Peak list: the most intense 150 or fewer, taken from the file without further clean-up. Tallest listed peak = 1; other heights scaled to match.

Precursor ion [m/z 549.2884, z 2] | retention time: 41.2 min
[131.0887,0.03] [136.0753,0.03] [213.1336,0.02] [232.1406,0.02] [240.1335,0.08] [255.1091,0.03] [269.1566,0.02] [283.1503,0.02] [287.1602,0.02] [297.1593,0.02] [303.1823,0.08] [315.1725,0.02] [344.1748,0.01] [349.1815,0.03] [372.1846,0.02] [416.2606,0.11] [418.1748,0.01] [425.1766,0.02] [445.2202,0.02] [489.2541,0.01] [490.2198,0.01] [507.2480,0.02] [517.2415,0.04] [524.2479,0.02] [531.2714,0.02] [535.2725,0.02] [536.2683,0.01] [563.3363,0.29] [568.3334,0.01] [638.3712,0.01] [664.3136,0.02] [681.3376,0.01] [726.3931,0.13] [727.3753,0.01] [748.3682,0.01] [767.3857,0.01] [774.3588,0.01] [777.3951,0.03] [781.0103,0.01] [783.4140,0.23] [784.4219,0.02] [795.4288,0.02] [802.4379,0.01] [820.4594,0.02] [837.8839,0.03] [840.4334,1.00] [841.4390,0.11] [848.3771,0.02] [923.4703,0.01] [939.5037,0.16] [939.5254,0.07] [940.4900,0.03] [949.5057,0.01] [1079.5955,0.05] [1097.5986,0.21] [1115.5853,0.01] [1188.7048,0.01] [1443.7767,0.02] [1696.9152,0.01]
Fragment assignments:
232.1406,y2
303.1823,y3
416.2606,y4
563.3363,y5
726.3931,y6
783.4140,y7
840.4334,y8
939.5037,y9
372.1846,b5
923.4703,b10
240.1335,b3-H2O
297.1593,b4-H2O
517.2415,b6-H2O
664.3136,b7-H2O
777.3951,b8-H2O
136.0753,imm(Y)
784.4219,y7 iso1
841.4390,y8 iso1
Rank 1: GTVGGYFLAGR
Match confidence: 0.99
Not ruled out: nothing close
Mods: none
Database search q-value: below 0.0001

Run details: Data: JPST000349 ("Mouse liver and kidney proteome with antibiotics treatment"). In terms of species, the sample is from Mus musculus. The study asks how dysbiosis (altered gut flora, for example after antibiotic treatment) changes protein levels in mouse liver and kidney, focusing on drug-metabolizing enzymes and transporters relevant to pharmacokinetics. Protein cleavage by trypsin. For these measurements the instrument was TripleTOF 5600.